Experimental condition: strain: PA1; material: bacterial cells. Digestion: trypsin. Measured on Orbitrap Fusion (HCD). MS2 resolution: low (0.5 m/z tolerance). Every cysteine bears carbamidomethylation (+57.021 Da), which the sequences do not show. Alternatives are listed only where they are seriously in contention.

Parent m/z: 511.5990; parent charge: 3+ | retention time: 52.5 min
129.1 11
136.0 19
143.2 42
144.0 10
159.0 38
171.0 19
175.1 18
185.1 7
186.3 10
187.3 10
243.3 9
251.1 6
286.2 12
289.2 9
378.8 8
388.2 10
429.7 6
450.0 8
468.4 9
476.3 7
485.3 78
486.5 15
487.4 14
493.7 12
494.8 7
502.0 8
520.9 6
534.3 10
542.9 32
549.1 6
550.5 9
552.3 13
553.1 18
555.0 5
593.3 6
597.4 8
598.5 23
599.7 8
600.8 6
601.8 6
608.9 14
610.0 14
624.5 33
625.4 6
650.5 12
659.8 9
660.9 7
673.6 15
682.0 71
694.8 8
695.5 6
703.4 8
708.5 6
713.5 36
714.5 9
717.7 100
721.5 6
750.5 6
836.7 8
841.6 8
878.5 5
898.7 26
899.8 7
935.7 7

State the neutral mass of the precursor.
From (m/z − 1.00728) × 3 we get 1531.775 Da.

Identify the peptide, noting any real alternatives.
1) VADYWGKDLPVNR: 99%

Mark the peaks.
- 136.0: immonium Y
- 143.2: a2
- 159.0: immonium W
- 171.0: b2
- 175.1: y1
- 243.3: y4^2+
- 286.2: b3
- 289.2: y2
- 388.2: y3
- 450.0: y8^2+
- 468.4: b8^2+ or y4-NH3
- 485.3: y4
- 486.5: y4 13C
- 542.9: y9^2+
- 598.5: y5
- 599.7: y5 13C
- 624.5: y10^2+
- 682.0: y11^2+
- 708.5: y12-H2O^2+
- 713.5: y6
- 714.5: y6 13C
- 717.7: y12^2+
- 841.6: y7
- 898.7: y8
- 899.8: y8 13C